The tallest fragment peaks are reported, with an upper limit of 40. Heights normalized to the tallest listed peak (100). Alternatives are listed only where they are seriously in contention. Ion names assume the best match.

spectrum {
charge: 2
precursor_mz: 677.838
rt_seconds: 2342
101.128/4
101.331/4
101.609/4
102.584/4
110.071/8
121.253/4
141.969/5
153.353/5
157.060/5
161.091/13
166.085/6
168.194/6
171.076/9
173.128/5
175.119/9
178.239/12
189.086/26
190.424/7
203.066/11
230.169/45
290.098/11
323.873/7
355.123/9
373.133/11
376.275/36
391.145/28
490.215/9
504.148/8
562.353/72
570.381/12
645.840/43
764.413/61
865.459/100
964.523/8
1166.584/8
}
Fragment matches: {"y1+": 376.28, "y2+": 562.35, "y4+": 764.41, "y5+": 865.46, "y6+": 964.52, "y8+": 1166.58, "b2+": 189.09, "b4+": 391.15, "b5+": 490.22, "b2-H2O+": 171.08, "b4-H2O+": 373.13, "a2+": 161.09, "int. SD": 203.07, "int. SSD": 290.10, "tag ion": 230.17}
Best hit: TSSDVTSDWK[+229.1629]
Confidence: 0.99
Elemental formula: C55[13C]4H92N13[15N]O22 | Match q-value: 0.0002 | Species: Felis catus

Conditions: Source species: Felis catus. Sample details: material: kidney cortex. The enzyme used for digestion was trypsin. These spectra were measured on Orbitrap Fusion Lumos.